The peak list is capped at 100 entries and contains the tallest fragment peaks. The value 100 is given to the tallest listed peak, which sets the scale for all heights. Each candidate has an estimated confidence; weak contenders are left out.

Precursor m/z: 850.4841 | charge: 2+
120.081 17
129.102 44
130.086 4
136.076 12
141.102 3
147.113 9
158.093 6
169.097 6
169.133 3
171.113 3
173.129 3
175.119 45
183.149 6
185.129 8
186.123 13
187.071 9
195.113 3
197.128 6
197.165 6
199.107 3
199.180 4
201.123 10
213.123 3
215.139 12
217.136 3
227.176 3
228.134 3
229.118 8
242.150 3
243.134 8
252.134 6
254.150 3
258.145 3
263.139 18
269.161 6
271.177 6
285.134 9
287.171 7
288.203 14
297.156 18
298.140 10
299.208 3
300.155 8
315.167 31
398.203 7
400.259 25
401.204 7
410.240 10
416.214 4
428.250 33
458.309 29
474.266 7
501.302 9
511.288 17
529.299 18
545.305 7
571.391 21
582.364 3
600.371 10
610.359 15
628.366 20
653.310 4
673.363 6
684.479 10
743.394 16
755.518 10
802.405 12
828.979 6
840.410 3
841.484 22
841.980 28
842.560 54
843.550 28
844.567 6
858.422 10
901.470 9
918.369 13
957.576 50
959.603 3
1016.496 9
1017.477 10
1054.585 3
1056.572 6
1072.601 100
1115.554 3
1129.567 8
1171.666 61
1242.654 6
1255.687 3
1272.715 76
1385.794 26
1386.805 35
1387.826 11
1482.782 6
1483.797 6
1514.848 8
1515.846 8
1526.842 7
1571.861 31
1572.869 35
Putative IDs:
#1 KGELTVDDSAIIGIIR	secure
Modifications: none
Formula: C74H130N20O25
Calculated mass: 1698.9516 Da
Mass error: +1.2 ppm
Matched intensity: 70%
Bond coverage: 14 of 15
Labelled peaks:
175.119 → y1
288.203 → y2
458.309 → y4
571.391 → y5
684.479 → y6
755.518 → y7
957.576 → y9
1072.601 → y10
1171.666 → y11
1272.715 → y12
1385.794 → y13
1514.848 → y14
1571.861 → y15
186.123 → b2
315.167 → b3
428.250 → b4
529.299 → b5
628.366 → b6
743.394 → b7
858.422 → b8
1016.496 → b10
1129.567 → b11
1242.654 → b12
158.093 → y1-17
271.177 → y2-17
1054.585 → y10-18
1255.687 → y12-17
169.097 → b2-17
297.156 → b3-18
298.140 → b3-17
410.240 → b4-18
511.288 → b5-18
610.359 → b6-18
840.410 → b8-18
287.171 → a3
501.302 → a5
600.371 → a6
841.484 → precursor-18^2+
841.980 → precursor-17^2+
171.113 → internal IG
173.129 → internal TV-28
185.129 → internal AI
187.071 → internal GE
197.128 → internal LT-18
199.180 → internal II-28
201.123 → internal TV
215.139 → internal LT
227.176 → internal II
243.134 → internal EL
300.155 → internal GEL
401.204 → internal GELT
1386.805 → y13 isotope
1515.846 → y14 isotope
1572.869 → y15 isotope

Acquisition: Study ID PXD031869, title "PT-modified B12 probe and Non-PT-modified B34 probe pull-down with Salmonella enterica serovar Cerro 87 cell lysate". Origin (species): Salmonella enterica subsp. enterica serovar Cerro. Conditions of this sample: strain: Cerro 87; material: cell lysate pull-down; medium: LB; treatment: PT-modified DNA probe B12 pull-down. Cleaved with trypsin. For these measurements the instrument was Q Exactive.